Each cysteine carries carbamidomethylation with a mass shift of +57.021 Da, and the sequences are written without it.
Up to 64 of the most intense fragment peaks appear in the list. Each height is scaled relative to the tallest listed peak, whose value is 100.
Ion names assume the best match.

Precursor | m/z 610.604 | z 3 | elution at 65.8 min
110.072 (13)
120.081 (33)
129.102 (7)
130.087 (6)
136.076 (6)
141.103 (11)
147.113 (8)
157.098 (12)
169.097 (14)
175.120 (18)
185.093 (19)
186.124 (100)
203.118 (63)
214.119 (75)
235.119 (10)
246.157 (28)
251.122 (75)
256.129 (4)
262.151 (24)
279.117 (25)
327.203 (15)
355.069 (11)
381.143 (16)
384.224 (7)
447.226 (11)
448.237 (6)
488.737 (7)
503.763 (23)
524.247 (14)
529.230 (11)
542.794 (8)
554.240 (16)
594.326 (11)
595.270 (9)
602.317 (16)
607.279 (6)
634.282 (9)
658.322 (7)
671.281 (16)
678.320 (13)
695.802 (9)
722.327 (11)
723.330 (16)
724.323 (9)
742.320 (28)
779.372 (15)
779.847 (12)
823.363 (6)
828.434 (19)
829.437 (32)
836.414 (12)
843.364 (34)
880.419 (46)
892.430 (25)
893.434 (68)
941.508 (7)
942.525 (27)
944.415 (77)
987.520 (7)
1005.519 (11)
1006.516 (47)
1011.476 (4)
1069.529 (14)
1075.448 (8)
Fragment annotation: 175.120 = y1, 262.151 = y2, 634.282 = y5, 1069.529 = y10, 695.802 = y13²⁺, 779.847 = y15²⁺, 823.363 = y16²⁺, 185.093 = b2, 157.098 = a2
Top hit: SPSPAPADPAPAVQEDSR with a calcium ion in place of two protons (+37.947 Da) (unlocalised), 0.40; another sequence or form, 0.60

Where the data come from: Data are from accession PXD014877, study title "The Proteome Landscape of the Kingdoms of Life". Experimental condition: organism: Gallus gallus; fraction: high-pH fraction 7. Proteins were digested with trypsin. Which instrument and fragmentation? Q Exactive and HCD.